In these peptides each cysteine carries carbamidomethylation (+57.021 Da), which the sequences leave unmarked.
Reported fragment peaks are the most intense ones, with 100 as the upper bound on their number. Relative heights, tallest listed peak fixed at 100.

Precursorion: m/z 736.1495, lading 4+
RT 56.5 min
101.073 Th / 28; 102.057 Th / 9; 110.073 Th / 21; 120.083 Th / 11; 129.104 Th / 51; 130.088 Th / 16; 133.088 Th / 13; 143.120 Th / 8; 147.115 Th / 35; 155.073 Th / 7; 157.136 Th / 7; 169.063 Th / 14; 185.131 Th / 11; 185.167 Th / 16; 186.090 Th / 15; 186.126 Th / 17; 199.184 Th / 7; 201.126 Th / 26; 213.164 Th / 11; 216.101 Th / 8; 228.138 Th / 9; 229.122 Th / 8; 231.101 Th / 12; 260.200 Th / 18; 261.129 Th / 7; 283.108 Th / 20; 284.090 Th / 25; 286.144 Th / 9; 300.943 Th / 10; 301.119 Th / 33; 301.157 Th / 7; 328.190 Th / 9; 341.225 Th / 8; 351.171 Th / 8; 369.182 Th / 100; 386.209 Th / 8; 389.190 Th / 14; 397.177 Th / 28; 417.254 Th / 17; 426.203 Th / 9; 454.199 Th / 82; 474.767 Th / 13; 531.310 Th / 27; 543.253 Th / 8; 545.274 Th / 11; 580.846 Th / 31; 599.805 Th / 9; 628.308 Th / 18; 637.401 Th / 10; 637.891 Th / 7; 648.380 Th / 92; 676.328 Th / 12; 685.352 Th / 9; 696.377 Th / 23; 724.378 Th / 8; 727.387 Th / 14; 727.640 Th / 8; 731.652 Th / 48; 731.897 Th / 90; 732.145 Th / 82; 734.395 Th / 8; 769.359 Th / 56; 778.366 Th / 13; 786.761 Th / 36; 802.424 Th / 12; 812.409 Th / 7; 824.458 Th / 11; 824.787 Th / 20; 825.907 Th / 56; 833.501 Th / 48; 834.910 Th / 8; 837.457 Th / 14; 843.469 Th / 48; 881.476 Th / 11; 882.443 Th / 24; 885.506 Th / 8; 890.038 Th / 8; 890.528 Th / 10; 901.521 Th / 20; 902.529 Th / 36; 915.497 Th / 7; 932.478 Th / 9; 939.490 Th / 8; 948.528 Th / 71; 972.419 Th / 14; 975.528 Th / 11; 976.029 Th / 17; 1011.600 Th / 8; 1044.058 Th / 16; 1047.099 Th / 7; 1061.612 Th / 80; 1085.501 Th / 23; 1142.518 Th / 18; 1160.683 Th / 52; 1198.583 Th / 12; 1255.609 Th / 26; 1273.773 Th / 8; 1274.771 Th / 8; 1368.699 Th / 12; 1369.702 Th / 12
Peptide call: QGDIGIGTLHDFDGELIVIDGKPYQIK [0.99]
Modified residues: none | Elemental formula: C133H209N33O42 | Error: +15.5 ppm | Matched intensity: 74% | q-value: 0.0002 | Protein: Alpha-acetolactate decarboxylase (budA, A0A1D2KW41) | Position in protein: 35-61 | Species: Brochothrix thermosphacta | Measured neutral mass: 2940.569 Da
What each peak is: 648.380 y5 | 731.897 prec-NH3++++ | 732.145 prec-NH3++++ iso1 | 454.199 b5-NH3 | 1061.612 y9 | 948.528 y8 | 769.359 b15-H2O++ | 825.907 b16-H2O++ | 1160.683 y10 | 129.104 y1-H2O | 731.652 prec-H2O++++ | 843.469 y23+++ | 833.501 y7 | 786.761 y21+++ | 147.115 y1 | 301.119 b3 | 580.846 y10++ | 101.073 a1 | 397.177 b4-NH3 | 531.310 y9++ | 201.126 DI-CO internal | 284.090 b3-NH3 | 882.443 b17-H2O++ | 696.377 y18+++ | 110.073 Imm-H | 283.108 b3-H2O | 824.787 y22+++ iso1 | 260.200 y2 | 186.126 GK internal | 976.029 y17++ iso1 | 417.254 y7++ | 130.088 y1-NH3 | 185.167 IV-CO internal | 1044.058 y18++ | 186.090 b2 | 837.457 b9-H2O | 169.063 b2-NH3 | 389.190 PYQ internal | 474.767 y8++ | 778.366 b15++ | 676.328 b13-H2O++ | 213.164 IV internal | 545.274 b11-H2O++ | 975.528 y17++ | 824.458 y22+++ | 120.083 Imm-F | 286.144 GDI internal | 328.190 VID internal | 102.057 Imm-E | 228.138 GIG internal | 834.910 b16++ | 724.378 b8-H2O | 341.225 IGIG internal | 1274.771 y11 iso1 | 1273.773 y11 | 229.122 DI internal | 261.129 PY internal | 301.157 DGK internal

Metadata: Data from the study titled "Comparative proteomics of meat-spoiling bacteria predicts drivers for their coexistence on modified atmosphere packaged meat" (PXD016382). Recorded for this sample: material: bacterial cells; medium: meat simulation medium; time: exponential growth phase. Peptides were generated by digestion with trypsin. For these measurements the instrument was Q Exactive HF-X and fragmentation was done by HCD.